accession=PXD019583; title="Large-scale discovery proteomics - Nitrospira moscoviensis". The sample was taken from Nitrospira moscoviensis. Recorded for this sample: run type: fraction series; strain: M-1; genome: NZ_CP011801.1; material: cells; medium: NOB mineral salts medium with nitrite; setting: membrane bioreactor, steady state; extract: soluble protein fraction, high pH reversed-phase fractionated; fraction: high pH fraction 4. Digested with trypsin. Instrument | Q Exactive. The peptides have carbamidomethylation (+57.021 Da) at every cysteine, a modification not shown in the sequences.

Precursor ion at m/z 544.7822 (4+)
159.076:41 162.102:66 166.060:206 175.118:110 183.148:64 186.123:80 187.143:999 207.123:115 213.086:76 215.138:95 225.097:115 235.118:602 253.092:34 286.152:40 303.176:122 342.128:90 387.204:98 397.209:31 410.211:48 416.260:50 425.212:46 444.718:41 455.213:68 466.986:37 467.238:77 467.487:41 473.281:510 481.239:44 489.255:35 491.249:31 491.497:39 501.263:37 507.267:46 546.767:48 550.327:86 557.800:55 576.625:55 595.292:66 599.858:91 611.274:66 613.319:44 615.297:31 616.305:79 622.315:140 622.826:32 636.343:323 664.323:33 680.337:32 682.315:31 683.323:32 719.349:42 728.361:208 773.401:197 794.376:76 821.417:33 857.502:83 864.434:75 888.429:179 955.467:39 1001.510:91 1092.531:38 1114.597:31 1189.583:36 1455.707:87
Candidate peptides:
- TIPHSGKPDELIDHYGIGAR (prob. 99%)
Molecular formula: C96H150N28O30; Monoisotopic mass: 2175.1073 Da; Precursor mass error: -3.5 ppm; Bonds covered: 14 of 19; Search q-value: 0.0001; Protein: Transketolase (Tktl, A0A0K2GG43); Taxon: Nitrospira moscoviensis
Ion assignments: 175.118 [y_1], 186.123 [internal GK], 187.143 [a_2], 207.123 [internal PH-CO], 213.086 [internal PD], 215.138 [b_2], 225.097 [internal HS], 235.118 [internal PH], 253.092 [internal DH], 286.152 [y_3-NH3], 303.176 [y_3], 342.128 [internal PDE], 387.204 [y_7^2], 410.211 [internal HSGK], 416.260 [y_4], 444.718 [y_8^2], 455.213 [internal PDEL], 466.986 [y_17^4], 467.238 [b_9^2], 473.281 [y_5], 491.249 [y_18^4], 491.497 [y_18^4 isotope], 501.263 [y_9^2], 507.267 [internal PHSGK], 557.800 [y_10^2], 576.625 [y_16^3], 613.319 [y_11-H2O^2], 636.343 [y_6], 683.323 [internal PDELID], 719.349 [y_13-H2O^2], 728.361 [y_13^2], 773.401 [y_7], 864.434 [y_16^2], 888.429 [y_8], 1001.510 [y_9], 1114.597 [y_10], 1455.707 [y_13]